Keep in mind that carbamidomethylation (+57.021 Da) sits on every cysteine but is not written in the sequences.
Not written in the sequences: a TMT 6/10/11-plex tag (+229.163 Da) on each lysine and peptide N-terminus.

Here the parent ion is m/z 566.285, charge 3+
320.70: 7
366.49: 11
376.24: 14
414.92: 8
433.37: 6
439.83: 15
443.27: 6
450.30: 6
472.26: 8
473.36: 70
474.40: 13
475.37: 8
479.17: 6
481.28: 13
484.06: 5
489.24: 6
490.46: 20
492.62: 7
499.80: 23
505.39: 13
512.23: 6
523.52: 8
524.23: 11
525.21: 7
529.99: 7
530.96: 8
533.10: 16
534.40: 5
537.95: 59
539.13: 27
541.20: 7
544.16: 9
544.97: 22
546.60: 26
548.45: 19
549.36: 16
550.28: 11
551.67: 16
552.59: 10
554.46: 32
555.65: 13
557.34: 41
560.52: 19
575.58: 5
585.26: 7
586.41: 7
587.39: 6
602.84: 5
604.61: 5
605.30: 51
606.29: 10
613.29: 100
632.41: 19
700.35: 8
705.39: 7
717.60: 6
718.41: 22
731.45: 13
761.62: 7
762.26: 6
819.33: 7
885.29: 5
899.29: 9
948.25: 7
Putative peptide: AGGGCVM(ox)TIGEMLR
Estimated confidence: near certain
Mods: oxidation on M7
Molecular formula: C66[13C]4H122N19[15N]O22S3
Explained intensity: 39%
Bond coverage: 8 of 13
Organism: Homo sapiens
Order not fixed by the main ion series: A1-G4, E11-M12, L13-R14
Fragment matches:
320.70: 7 "unknown"
366.49: 11 "unknown"
376.24: 14 "unknown"
414.92: 8 "unknown"
433.37: 6 "unknown"
439.83: 15 "b7^2"
443.27: 6 "unknown"
450.30: 6 "unknown"
472.26: 8 "b4"
473.36: 70 "unknown"
474.40: 13 "unknown"
475.37: 8 "unknown"
479.17: 6 "unknown"
481.28: 13 "b8-18^2"
484.06: 5 "y8^2"
489.24: 6 "unknown"
490.46: 20 "b8^2"
492.62: 7 "unknown"
499.80: 23 "unknown"
505.39: 13 "unknown"
512.23: 6 "unknown"
523.52: 8 "unknown"
524.23: 11 "unknown"
525.21: 7 "unknown"
529.99: 7 "unknown"
530.96: 8 "unknown"
533.10: 16 "unknown"
534.40: 5 "unknown"
537.95: 59 "b9-18^2"
539.13: 27 "unknown"
541.20: 7 "unknown"
544.16: 9 "unknown"
544.97: 22 "unknown"
546.60: 26 "unknown"
548.45: 19 "y4"
549.36: 16 "unknown"
550.28: 11 "unknown"
551.67: 16 "unknown"
552.59: 10 "unknown"
554.46: 32 "unknown"
555.65: 13 "unknown"
557.34: 41 "unknown"
560.52: 19 "parent-18^3"
575.58: 5 "unknown"
585.26: 7 "unknown"
586.41: 7 "unknown"
587.39: 6 "unknown"
602.84: 5 "unknown"
604.61: 5 "unknown"
605.30: 51 "y5"
606.29: 10 "y5 M+1"
613.29: 100 "y10^2"
632.41: 19 "b5"
700.35: 8 "unknown"
705.39: 7 "b12^2"
717.60: 6 "unknown"
718.41: 22 "y6"
731.45: 13 "b6"
761.62: 7 "unknown"
762.26: 6 "unknown"
819.33: 7 "unknown"
885.29: 5 "unknown"
899.29: 9 "unknown"
948.25: 7 "unknown"

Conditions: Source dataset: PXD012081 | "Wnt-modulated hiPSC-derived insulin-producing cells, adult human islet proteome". The biological source of the sample is Homo sapiens. Sample details: run type: fraction series; material: hiPSC-derived pancreatic endocrine cells and adult pancreatic islets (mixed in TMT pool); extract: basic pH reversed-phase peptide fraction. Protease: trypsin. Acquisition: CID on Orbitrap Fusion. Low-resolution MS/MS; allow 0.5 m/z on fragment masses.